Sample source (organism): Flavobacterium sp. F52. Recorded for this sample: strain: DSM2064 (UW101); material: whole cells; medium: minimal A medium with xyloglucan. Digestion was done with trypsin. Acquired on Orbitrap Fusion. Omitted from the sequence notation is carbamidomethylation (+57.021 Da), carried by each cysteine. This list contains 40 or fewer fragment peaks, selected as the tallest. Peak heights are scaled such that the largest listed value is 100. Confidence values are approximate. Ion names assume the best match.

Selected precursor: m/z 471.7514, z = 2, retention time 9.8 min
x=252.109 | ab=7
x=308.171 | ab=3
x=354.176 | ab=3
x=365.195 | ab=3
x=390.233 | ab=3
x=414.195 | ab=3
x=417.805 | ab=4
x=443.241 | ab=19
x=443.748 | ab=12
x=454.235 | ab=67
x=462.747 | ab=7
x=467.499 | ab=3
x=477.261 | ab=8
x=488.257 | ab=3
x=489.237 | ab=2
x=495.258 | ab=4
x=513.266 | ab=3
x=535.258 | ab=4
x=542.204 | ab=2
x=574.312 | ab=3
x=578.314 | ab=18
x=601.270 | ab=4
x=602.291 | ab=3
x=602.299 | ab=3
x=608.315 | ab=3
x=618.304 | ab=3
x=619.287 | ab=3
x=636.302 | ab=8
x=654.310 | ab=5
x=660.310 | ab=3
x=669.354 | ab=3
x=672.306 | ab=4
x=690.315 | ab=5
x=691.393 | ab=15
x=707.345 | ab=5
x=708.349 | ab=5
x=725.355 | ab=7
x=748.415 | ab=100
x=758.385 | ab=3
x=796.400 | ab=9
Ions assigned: y(4) 390.233 | y(5) +S 477.261 | y(6) +T 578.314 | y(7) +I 691.393 | y(8) +G 748.415 | y(9)++ +H 443.241 | b(3) +GHG 252.109 | b(4) +I 365.195 | b(7) +TST 654.310 | b(8) +A 725.355 | b(9) +A 796.400 | b(6)-H2O 535.258 | b(7)-H2O 636.302 | b(8)-H2O 707.345 | b(8)-H2O++ 354.176 | parent-H2O++ 462.747 | internal HGI 308.171
Proposed sequence: GHGITSTAAK (confident, 99%)
Modified residues: none | Theoretical neutral mass: 941.4930 Da | Precursor error: -5.1 ppm | Bonds covered: 9 of 9 | Neutral mass: 941.488 Da